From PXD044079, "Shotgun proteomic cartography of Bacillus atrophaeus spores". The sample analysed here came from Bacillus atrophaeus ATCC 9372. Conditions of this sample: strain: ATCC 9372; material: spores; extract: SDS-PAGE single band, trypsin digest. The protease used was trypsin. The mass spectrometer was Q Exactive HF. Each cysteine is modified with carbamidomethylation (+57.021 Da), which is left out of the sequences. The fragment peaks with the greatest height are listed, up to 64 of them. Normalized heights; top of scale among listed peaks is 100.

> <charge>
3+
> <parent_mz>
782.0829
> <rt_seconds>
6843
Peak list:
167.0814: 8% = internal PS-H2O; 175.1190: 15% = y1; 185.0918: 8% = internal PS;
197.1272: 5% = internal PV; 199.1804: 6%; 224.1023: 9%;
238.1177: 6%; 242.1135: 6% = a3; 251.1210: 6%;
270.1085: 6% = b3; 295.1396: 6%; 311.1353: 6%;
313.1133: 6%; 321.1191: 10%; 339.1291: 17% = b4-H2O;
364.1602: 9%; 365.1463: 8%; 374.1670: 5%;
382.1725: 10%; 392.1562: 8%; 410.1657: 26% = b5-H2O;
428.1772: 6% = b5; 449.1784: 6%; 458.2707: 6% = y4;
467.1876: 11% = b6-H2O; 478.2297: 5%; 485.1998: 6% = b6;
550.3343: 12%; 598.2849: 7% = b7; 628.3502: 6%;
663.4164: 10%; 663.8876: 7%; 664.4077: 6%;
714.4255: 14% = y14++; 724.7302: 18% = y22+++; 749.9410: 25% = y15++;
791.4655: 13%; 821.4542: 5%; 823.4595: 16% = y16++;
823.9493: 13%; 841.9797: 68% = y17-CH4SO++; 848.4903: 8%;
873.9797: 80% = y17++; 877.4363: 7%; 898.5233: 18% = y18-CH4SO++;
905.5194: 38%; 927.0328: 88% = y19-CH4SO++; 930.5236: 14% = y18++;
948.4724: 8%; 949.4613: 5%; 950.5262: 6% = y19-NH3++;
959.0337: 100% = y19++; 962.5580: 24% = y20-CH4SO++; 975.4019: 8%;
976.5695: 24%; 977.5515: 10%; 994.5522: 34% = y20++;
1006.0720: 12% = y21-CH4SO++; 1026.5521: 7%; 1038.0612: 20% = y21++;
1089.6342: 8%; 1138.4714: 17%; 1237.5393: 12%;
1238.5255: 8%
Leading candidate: DGPSAGITM[+15.9949]ATALVSALTGRPVSR
Certainty: 0.90
Close rivals: nothing close
Monoisotopic mass: 2343.2216 Da | Error: +2.2 ppm | Source protein: Lon protease (lon, A0ABM5LZH6) | Protein's organism: Bacillus atrophaeus | Observed mass: 2343.227 Da | Stretches of unproven order: D1-G2, T11-R20, P21-S23